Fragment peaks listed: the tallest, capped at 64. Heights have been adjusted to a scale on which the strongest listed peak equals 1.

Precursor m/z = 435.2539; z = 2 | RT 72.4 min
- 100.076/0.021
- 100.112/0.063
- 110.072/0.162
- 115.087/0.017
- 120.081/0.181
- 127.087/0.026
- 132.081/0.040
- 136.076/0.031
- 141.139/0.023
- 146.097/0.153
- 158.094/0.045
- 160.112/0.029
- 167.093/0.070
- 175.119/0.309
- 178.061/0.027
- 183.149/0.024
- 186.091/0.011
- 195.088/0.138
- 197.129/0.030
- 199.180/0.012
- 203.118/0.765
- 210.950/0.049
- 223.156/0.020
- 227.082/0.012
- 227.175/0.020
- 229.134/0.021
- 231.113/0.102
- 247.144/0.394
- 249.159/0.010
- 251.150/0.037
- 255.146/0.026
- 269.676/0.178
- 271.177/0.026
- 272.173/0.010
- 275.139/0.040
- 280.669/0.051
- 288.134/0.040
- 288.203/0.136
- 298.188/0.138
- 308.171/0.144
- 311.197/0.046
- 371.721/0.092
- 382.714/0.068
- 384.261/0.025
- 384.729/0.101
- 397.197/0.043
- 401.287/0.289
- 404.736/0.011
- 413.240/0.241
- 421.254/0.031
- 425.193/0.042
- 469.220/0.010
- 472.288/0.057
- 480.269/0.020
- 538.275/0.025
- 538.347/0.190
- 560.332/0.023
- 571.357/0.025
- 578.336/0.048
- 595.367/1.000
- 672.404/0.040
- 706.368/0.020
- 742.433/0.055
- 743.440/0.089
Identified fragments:
- 175.119: y1+
- 288.203: y2+
- 401.287: y3+
- 538.347: y4+
- 269.676: y4++
- 595.367: y5+
- 298.188: y5++
- 742.433: y6+
- 371.721: y6++
- 275.139: b2+
- 469.220: b4+
- 158.094: y1-NH3+
- 271.177: y2-NH3+
- 384.261: y3-NH3+
- 578.336: y5-NH3+
- 100.076: a1+
- 247.144: a2+
- 167.093: internal GH-CO
- 195.088: internal GH
- 199.180: internal LL-CO
- 223.156: internal HL-CO
- 227.175: internal LL
- 251.150: internal HL
- 308.171: internal GHL
- 421.254: internal GHLL
- 110.072: immonium H
- 120.081: immonium F
Sequence: (+26)-TFGHLLR (prob. 85%)
Mods: an acetaldehyde adduct on the N-terminus
Calculated mass: 868.4919 Da
Mass error: +1.5 ppm
Bonds covered: 6 of 6
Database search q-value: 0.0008
Observed mass: 868.493 Da

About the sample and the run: Species: Homo sapiens. Experimental condition: strain: HCT116; material: cells; genotype: PSMD6-EGFP-3xFLAG knock-in (homozygous); treatment: formaldehyde cross-linking 0.2%; extract: anti-FLAG pull-down, FLAG peptide elution. Protease: trypsin. Instrument: Q Exactive; fragmentation: HCD.